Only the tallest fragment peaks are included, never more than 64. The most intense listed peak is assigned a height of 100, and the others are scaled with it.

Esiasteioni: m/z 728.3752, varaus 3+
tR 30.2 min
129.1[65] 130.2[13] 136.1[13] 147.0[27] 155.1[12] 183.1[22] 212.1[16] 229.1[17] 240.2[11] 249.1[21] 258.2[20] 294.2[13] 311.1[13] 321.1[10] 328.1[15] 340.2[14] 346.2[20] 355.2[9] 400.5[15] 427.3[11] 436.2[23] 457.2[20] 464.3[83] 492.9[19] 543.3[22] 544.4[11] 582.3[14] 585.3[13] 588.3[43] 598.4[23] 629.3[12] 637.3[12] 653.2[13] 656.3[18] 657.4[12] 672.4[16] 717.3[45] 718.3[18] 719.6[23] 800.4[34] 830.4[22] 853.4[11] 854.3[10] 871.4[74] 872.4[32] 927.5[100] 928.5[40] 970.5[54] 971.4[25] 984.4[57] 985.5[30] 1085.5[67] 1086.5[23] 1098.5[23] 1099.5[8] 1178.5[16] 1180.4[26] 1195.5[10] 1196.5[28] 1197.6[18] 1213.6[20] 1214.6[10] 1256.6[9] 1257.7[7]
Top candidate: KSPMVEQAVQTGPLENQAQK (near certain, 99%)
Modifications: none
Chemical formula: C92H155N27O32S
Share of listed intensity explained: 74%
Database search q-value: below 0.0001
Observed mass: 2182.104 Da
Annotated peaks: 927.5 (y8) | 464.3 (y8^2) | 871.4 (b8) | 1085.5 (y10) | 129.1 (y1-H2O) | 984.4 (y9) | 970.5 (b9) | 717.3 (y6) | 588.3 (y5) | 928.5 (y8 13C) | 800.4 (b7) | 872.4 (b8 13C) | 985.5 (y9 13C) | 1196.5 (y11-NH3) | 147.0 (y1) | 971.4 (b9 13C) | 1098.5 (b10) | 1086.5 (y10 13C) | 436.2 (b8^2) | 598.4 (y11-H2O^2) | 830.4 (y7) | 543.3 (b5 or y10^2) | 457.2 (y4-NH3) | 346.2 (y3) | 1213.6 (y11) | 492.9 (y9^2) | 1197.6 (y11-NH3 13C) | 718.3 (y6 13C) | 672.4 (b6) | 328.1 (y3-H2O) | 629.3 (b12^2) | 853.4 (b8-H2O) | 1214.6 (y11 13C) | 1256.6 (b12) | 1099.5 (b10 13C) | 1257.7 (b12 13C)

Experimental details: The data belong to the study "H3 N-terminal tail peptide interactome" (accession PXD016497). This sample is of Xenopus laevis origin. Sample conditions: material: egg extract; extract: biotinylated H3.3 N-terminal tail peptide pull-down, streptavidin beads. The protease here was trypsin. The instrument was Orbitrap Fusion, and the fragmentation method was HCD. Fragment tolerance: 0.5 m/z.